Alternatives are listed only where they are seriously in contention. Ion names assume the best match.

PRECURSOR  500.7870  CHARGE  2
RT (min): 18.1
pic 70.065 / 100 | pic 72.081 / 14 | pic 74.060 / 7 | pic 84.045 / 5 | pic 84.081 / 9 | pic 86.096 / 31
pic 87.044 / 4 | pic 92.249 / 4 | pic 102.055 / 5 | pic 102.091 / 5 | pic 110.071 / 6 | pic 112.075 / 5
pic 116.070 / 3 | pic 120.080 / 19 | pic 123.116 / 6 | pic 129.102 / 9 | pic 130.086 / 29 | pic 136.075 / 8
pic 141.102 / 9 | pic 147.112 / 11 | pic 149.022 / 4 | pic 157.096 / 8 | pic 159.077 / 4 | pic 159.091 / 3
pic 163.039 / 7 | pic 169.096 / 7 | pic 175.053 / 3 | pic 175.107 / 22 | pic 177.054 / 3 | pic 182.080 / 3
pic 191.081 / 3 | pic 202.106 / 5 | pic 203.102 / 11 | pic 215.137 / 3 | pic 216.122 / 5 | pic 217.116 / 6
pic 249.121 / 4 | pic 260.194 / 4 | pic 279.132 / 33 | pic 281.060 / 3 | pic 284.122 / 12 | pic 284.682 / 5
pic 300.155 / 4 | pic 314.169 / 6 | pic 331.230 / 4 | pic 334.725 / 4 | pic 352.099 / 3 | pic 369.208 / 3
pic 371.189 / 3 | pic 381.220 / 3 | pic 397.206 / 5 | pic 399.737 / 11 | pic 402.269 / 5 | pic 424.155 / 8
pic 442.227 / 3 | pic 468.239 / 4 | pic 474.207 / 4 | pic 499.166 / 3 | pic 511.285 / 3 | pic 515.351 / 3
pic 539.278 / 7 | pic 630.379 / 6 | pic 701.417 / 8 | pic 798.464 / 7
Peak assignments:
m/z 70.065: imm(P)
m/z 86.096: imm(L/I)
m/z 130.086: y1-NH3
m/z 175.107: a2
m/z 284.122: internal PAD
m/z 399.737: y8^2
m/z 147.112: y1
m/z 203.102: b2
m/z 141.102: internal PA-CO
m/z 84.081: imm(K-NH3)
m/z 129.102: y1-H2O
m/z 701.417: y7
m/z 169.096: internal PA
m/z 74.060: a1
m/z 539.278: internal PADIAA
m/z 798.464: y8
m/z 630.379: y6
m/z 397.206: internal PADI
m/z 402.269: y4
m/z 260.194: y2
m/z 300.155: b3
m/z 331.230: y3
m/z 468.239: internal PADIA
m/z 371.189: b4
m/z 515.351: y5
Top hit: TTPADIAALK
Confidence: 99%
Formula: C44H77N11O15
Precursor mass error: -0.6 ppm
Share of listed intensity explained: 59%
Precursor neutral mass: 999.559 Da

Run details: Proteolytic enzyme: trypsin. The peptide ions were fragmented by HCD.